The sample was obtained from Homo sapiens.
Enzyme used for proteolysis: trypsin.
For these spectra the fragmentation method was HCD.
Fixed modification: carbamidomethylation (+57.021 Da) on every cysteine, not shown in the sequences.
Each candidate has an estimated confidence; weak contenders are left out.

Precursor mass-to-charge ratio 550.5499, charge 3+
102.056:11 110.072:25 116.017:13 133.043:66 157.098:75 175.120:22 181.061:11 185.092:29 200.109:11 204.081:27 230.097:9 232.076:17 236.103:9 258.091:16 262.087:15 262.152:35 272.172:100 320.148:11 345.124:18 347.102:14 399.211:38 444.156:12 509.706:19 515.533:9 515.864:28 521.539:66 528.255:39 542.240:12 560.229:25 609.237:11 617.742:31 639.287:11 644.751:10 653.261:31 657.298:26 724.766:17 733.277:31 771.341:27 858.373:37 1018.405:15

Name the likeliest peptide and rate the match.
SPCADTCSNQ(+0.98)EHSR 90%; SPCADTCSN(+0.98)QEHSR 5%
Too few site-determining ions to place the modification firmly.

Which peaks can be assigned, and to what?
102.056 is Imm-E, 110.072 is Imm-H, 133.043 is Imm-C(cam), 157.098 is a(2), 175.120 is y(1), 185.092 is b(2), 200.109 is y(3)^2+, 204.081 is CA-CO internal, 230.097 is PC-CO internal, 232.076 is CA internal, 258.091 is PC internal, 262.087 is TC internal, 262.152 is y(2), 320.148 is y(5)-H2O^2+, 345.124 is b(3), 347.102 is CAD internal, 399.211 is y(3), 444.156 is PCAD internal, 509.706 is y(8)^2+, 521.539 is y(13)^3+, 528.255 is y(4), 560.229 is y(9)^2+, 617.742 is y(10)^2+, 639.287 is y(5)-H2O, 644.751 is y(11)-NH3^2+, 653.261 is y(11)^2+, 657.298 is y(5), 724.766 is y(12)-NH3^2+, 733.277 is y(12)^2+, 771.341 is y(6), 858.373 is y(7), 1018.405 is y(8)